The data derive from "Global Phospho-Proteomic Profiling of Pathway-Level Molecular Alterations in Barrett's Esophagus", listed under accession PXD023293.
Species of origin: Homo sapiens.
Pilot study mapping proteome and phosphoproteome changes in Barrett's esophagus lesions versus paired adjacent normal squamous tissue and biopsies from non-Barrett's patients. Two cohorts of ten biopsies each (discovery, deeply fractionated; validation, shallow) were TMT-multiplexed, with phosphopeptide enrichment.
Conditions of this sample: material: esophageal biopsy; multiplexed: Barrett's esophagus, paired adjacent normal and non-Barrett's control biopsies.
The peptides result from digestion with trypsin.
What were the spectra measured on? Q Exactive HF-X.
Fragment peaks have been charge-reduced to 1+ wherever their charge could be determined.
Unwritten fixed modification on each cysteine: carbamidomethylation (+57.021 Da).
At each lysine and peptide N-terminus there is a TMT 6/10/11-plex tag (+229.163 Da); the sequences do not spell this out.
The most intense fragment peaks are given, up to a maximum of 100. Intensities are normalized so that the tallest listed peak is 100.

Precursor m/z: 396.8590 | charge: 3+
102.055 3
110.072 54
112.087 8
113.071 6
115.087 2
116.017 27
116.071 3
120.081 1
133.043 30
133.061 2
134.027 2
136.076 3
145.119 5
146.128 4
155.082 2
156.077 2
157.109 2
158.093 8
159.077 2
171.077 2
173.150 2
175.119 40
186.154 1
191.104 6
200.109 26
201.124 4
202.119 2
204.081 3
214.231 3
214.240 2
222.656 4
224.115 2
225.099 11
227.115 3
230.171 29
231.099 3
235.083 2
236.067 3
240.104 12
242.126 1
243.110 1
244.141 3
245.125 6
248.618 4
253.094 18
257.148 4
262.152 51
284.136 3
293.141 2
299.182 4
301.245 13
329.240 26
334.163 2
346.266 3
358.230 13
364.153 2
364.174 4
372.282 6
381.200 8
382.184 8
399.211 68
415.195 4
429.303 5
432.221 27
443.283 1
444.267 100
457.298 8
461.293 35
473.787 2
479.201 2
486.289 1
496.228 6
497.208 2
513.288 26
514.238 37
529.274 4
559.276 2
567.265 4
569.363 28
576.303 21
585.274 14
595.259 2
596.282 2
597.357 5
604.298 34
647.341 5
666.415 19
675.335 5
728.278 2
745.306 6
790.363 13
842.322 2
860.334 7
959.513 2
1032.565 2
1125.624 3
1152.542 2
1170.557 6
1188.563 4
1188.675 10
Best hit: VDCADHSR
Match probability: 0.99
Mods: only the fixed ones; Formula: C44[13C]4H78N15[15N]O17S; Theoretical neutral mass: 1187.5556 Da; Error: -0.4 ppm; Bond coverage: 7 of 7; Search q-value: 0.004; Source protein: Small COPII coat GTPase SAR1A (SAR1A, Q9NR31); Protein's organism: Homo sapiens; Observed mass: 1187.555 Da; Termini: one end was not made by the enzyme; Stretches of unproven order: none
Marked peaks: H immonium 110.07; R-NH3 immonium 112.09; C(cam) immonium 133.04; y1-H2O 157.11; y1-NH3 158.09; y1 175.12; y3-H2O^2 191.10; y3^2 200.11; internal HS 225.10; intact tag 230.17; y2-H2O 244.14; y2-NH3 245.13; y4-H2O^2 248.62; internal DH 253.09; y2 262.15; y5-H2O^2 284.14; y5^2 293.14; a1 301.25; b1 329.24; y6-H2O^2 364.15; y3-H2O 381.20; y3-NH3 382.18; y3 399.21; b2 444.27; y4-H2O 496.23; y4-NH3 497.21; y4 514.24; y5-H2O 567.27; a3 576.30; y5 585.27; b3 604.30; a4 647.34; b4 675.34; y6-NH3 728.28; y6 745.31; b5 790.36; y7-H2O 842.32; y7 860.33; precursor 1188.56